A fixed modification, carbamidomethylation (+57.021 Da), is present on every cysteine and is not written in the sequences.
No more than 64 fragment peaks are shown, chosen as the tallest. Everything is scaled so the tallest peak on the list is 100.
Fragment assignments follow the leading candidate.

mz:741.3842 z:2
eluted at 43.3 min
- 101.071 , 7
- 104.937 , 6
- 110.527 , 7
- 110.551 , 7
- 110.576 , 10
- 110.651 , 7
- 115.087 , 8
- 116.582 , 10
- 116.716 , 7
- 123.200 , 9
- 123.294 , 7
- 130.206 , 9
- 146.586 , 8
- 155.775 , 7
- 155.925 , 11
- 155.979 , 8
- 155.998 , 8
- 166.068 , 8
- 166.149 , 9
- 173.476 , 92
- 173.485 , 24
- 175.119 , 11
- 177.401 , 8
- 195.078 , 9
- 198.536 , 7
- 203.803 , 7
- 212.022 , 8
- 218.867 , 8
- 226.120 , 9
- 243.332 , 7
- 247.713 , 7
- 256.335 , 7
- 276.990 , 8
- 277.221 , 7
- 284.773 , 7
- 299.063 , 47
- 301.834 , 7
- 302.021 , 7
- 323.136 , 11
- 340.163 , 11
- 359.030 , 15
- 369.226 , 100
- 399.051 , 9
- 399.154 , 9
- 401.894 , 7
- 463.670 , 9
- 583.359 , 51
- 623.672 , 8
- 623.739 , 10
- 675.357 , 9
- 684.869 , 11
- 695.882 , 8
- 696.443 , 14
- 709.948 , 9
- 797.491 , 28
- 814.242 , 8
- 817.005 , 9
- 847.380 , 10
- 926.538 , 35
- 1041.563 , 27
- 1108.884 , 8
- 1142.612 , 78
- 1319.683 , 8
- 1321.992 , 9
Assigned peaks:
imm Q: 101.071
y1: 175.119
b2-NH3: 195.078
internal PQ: 226.120
b3-NH3: 323.136
b3: 340.163
y3: 369.226
y5: 583.359
y12-H2O(2+): 675.357
y6: 696.443
y7: 797.491
y8: 926.538
y9: 1041.563
y10: 1142.612
Peptide candidates:
1) NPQTDETITLPPR: very strong, 99%
Modifications: none; Formula: C63H104N18O23; Calculated mass: 1480.7522 Da; Intensity explained: 42%; Protein match: Integration host factor subunit alpha (hup-1, Q72F19); Position in protein: 66-78; Precursor neutral mass: 1480.754 Da

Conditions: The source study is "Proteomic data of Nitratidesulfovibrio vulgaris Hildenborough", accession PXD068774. The sample was taken from Nitratidesulfovibrio vulgaris str. Hildenborough. The peptides come from proteins digested with trypsin. The peptide ions were fragmented by HCD; the mass spectrometer was Orbitrap Fusion.